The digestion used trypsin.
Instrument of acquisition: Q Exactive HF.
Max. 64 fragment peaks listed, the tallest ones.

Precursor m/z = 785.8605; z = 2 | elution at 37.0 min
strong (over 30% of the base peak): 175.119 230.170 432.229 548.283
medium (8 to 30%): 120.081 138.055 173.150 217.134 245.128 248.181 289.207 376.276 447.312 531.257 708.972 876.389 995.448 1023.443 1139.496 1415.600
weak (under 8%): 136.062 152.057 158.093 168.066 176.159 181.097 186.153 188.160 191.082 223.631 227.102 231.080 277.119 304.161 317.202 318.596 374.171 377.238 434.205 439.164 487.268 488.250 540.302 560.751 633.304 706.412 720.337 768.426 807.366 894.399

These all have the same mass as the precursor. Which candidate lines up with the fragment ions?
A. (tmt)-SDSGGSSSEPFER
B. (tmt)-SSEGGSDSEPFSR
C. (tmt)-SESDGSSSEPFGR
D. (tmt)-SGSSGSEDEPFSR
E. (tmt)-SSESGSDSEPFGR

A, sequence (tmt)-SDSGGSSSEPFER.

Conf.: 0.99
Identified fragments: immonium F (120.081); y1-NH3+ (158.093); y1+ (175.119); internal PF-CO (217.134); internal EP (227.102); whole tag (230.170); internal PF (245.128); internal FE (277.119); a1+ (289.207); y2+ (304.161); b1+ (317.202); y6-NH3++ (374.171); b2+ (432.229); y3-NH3+ (434.205); y4-NH3+ (531.257); y4+ (548.283); b5+ (633.304); b6+ (720.337); b7+ (807.366); b8-H2O+ (876.389); b8+ (894.399); y9+ (995.448); b9+ (1023.443); y11+ (1139.496)